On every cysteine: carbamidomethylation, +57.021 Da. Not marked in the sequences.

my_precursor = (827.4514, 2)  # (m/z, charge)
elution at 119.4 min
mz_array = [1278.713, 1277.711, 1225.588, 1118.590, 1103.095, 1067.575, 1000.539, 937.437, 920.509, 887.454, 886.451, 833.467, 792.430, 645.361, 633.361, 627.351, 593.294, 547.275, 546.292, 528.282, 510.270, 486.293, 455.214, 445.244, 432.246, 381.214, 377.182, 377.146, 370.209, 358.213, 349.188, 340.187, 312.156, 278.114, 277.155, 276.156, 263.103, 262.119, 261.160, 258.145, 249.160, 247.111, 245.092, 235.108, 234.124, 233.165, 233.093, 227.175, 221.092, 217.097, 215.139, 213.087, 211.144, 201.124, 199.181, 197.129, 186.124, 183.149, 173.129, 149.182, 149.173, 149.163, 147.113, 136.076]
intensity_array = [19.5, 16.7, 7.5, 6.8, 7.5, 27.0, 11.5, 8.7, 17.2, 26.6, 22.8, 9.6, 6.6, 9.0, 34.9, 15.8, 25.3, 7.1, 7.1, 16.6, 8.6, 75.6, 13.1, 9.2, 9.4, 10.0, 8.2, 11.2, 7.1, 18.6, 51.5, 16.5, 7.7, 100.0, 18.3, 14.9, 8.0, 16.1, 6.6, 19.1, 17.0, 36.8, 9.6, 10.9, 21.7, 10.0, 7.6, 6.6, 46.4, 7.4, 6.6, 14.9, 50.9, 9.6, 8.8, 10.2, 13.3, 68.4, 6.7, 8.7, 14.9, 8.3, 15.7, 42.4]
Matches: {"YGGVPIFSTVFPIEK": "very strong, 99%"}
PTMs: none
Molecular formula: C81H120N16O21
Theoretical neutral mass: 1652.8814 Da
Error: +4.1 ppm
Matched intensity: 46%
Bond coverage: 9 of 14
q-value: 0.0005
Protein match: ATPase AAA-type core domain-containing protein (HMPREF0397_1667, D5REN2)
Residues the ladder does not order: Y1-G2, P5-I6, S8-V10, P12-I13
Annotated peaks: 136.076 [Imm-Y], 147.113 [y1+], 221.092 [b2+], 258.145 [y2-H2O+], 276.156 [y2+], 278.114 [b3+], 340.187 [internal PIE], 349.188 [a4+], 358.213 [internal PIF], 377.182 [b4+], 445.244 [internal PIFS], 486.293 [y4+], 546.292 [internal PIFST], 633.361 [y5+], 645.361 [internal PIFSTV], 920.509 [y8+], 1067.575 [y9+], 1277.711 [y11+], 1278.713 [y11+ isotope]
Probably co-isolated: NFDFELPIEDLGDK/2 at m/z 826.40, with 262.119 [b2+], 377.146 [b3+], 432.246 [y4+], 547.275 [y5+], 886.451 [y8+]

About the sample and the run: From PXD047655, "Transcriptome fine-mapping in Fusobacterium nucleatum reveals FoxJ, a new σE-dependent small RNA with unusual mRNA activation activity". Sample from Fusobacterium nucleatum subsp. nucleatum ATCC 23726. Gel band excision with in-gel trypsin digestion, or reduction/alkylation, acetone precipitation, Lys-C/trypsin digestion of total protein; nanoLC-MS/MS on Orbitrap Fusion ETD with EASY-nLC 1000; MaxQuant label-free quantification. Recorded for this sample: strain: ATCC 23726; material: cells; genome: NZ_CP028109.1. The proteins had been digested by trypsin. Instrument = Orbitrap Fusion; fragmentation = HCD.